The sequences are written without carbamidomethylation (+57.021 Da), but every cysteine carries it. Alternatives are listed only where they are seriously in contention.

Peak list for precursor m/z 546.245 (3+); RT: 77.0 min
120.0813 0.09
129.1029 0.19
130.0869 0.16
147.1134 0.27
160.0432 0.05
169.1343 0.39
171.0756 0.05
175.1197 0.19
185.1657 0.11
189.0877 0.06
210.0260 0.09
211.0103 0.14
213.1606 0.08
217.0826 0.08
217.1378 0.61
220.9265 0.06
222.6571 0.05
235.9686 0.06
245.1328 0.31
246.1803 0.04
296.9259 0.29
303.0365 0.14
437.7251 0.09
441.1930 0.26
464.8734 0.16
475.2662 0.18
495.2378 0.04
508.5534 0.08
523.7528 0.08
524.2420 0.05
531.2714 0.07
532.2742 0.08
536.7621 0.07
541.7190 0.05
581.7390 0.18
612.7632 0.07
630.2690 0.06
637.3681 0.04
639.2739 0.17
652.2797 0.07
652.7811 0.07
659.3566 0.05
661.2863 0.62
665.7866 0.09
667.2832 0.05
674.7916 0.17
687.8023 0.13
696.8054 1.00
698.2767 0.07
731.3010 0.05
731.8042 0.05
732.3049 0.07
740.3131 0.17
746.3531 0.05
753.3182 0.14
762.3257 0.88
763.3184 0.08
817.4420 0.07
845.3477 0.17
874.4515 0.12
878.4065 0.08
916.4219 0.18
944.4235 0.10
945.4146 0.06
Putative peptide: IMAPAAPGGGWDQTAR, carrying a calcium ion in place of two protons (+37.947 Da) at an undetermined site
Est. probability: 40%
Alternative assignments: other, probability 60%
Neutral mass: 1635.713 Da
Fragment ions:
120.0813 0.09 "unknown"
129.1029 0.19 "unknown"
130.0869 0.16 "unknown"
147.1134 0.27 "unknown"
160.0432 0.05 "unknown"
169.1343 0.39 "unknown"
171.0756 0.05 "unknown"
175.1197 0.19 "y1"
185.1657 0.11 "unknown"
189.0877 0.06 "unknown"
210.0260 0.09 "unknown"
211.0103 0.14 "unknown"
213.1606 0.08 "unknown"
217.0826 0.08 "unknown"
217.1378 0.61 "a2"
220.9265 0.06 "unknown"
222.6571 0.05 "unknown"
235.9686 0.06 "unknown"
245.1328 0.31 "b2"
246.1803 0.04 "unknown"
296.9259 0.29 "unknown"
303.0365 0.14 "unknown"
437.7251 0.09 "unknown"
441.1930 0.26 "y13+++"
464.8734 0.16 "y14+++"
475.2662 0.18 "y4"
495.2378 0.04 "unknown"
508.5534 0.08 "y15+++"
523.7528 0.08 "unknown"
524.2420 0.05 "unknown"
531.2714 0.07 "unknown"
532.2742 0.08 "unknown"
536.7621 0.07 "unknown"
541.7190 0.05 "y10++"
581.7390 0.18 "unknown"
612.7632 0.07 "y12++"
630.2690 0.06 "unknown"
637.3681 0.04 "unknown"
639.2739 0.17 "unknown"
652.2797 0.07 "y13-H2O++"
652.7811 0.07 "y13-H2O++ isotope"
659.3566 0.05 "unknown"
661.2863 0.62 "y13++"
665.7866 0.09 "unknown"
667.2832 0.05 "unknown"
674.7916 0.17 "unknown"
687.8023 0.13 "y14-H2O++"
696.8054 1.00 "y14++"
698.2767 0.07 "unknown"
731.3010 0.05 "unknown"
731.8042 0.05 "unknown"
732.3049 0.07 "unknown"
740.3131 0.17 "unknown"
746.3531 0.05 "unknown"
753.3182 0.14 "y15-H2O++"
762.3257 0.88 "y15++"
763.3184 0.08 "unknown"
817.4420 0.07 "unknown"
845.3477 0.17 "unknown"
874.4515 0.12 "unknown"
878.4065 0.08 "unknown"
916.4219 0.18 "unknown"
944.4235 0.10 "unknown"
945.4146 0.06 "unknown"

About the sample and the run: Cleaved with trypsin. Instrument = Q Exactive.